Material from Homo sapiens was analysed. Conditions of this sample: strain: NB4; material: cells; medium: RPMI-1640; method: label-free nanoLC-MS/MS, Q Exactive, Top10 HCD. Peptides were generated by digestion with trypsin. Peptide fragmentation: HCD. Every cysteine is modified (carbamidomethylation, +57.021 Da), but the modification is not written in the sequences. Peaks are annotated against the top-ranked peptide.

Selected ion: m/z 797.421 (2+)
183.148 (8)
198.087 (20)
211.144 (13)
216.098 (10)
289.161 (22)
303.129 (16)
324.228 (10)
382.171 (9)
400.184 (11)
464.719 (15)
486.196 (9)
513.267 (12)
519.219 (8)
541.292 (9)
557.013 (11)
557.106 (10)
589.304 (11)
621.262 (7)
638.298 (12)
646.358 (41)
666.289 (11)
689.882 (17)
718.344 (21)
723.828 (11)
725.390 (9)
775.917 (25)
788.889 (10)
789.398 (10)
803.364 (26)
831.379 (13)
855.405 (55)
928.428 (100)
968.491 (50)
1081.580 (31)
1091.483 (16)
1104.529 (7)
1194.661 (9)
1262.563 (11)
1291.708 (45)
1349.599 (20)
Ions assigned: y5 = 589.30, y6 = 718.34, y7 = 855.41, y8 = 968.49, y9 = 1081.58, y9(2+) = 541.29, y10 = 1194.66, y11 = 1291.71, y11(2+) = 646.36, y12(2+) = 689.88, y13(2+) = 725.39, b2 = 216.10, b3 = 303.13, b4 = 400.18, b5 = 513.27, b2-H2O = 198.09, b4-H2O = 382.17, PI-CO internal = 183.15, PI internal = 211.14, PII internal = 324.23
Peptide matches:
- (+43.01)-TASPIILHENNVSR	99%
Molecular formula: C67H112N22O23 | Calculated mass: 1592.8271 Da | Bond coverage: 9 of 13 | From protein: Mediator of RNA polymerase II transcription subunit 1 (MED1, Q15648)